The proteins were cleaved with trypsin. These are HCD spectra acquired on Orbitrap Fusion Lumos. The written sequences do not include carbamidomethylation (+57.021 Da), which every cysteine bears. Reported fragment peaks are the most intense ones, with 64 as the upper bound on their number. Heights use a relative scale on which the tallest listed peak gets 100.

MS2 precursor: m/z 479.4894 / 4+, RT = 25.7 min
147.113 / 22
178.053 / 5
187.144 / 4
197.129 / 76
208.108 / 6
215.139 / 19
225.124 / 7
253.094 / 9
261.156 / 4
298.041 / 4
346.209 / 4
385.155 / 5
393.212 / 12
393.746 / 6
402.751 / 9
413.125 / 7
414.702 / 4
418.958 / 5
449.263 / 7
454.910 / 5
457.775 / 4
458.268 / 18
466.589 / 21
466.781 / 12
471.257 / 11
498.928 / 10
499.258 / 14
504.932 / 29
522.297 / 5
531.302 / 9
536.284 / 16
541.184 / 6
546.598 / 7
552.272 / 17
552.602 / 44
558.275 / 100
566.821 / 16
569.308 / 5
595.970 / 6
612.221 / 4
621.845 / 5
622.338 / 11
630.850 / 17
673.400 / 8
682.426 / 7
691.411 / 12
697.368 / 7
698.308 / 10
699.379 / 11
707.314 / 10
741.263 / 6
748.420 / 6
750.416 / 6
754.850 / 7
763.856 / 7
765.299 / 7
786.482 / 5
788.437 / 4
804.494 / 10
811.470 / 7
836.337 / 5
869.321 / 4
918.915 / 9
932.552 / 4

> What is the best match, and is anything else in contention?
EICDHQAEQLSRTSLK
Confidence: 0.99

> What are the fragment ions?
147.113: y1, 215.139: a2, 225.124: b2-H2O, 253.094: int. DH, 346.209: y6^2, 385.155: b3-H2O, 393.746: y7-H2O^2, 402.751: y7^2, 413.125: int. CDH, 418.958: y14^4, 457.775: y8-H2O^2, 458.268: y8-NH3^2, 466.589: y12^3, 466.781: y8^2, 504.932: y13^3, 522.297: y9-H2O^2, 531.302: y9^2, 541.184: int. CDHQ, 558.275: y14^3, 566.821: y10^2, 595.970: y15^3, 621.845: y11-H2O^2, 622.338: y11-NH3^2, 630.850: y11^2, 673.400: y6-H2O, 691.411: y6, 699.379: y12^2, 765.299: b6-H2O, 786.482: y7-H2O, 804.494: y7, 836.337: b7-H2O, 932.552: y8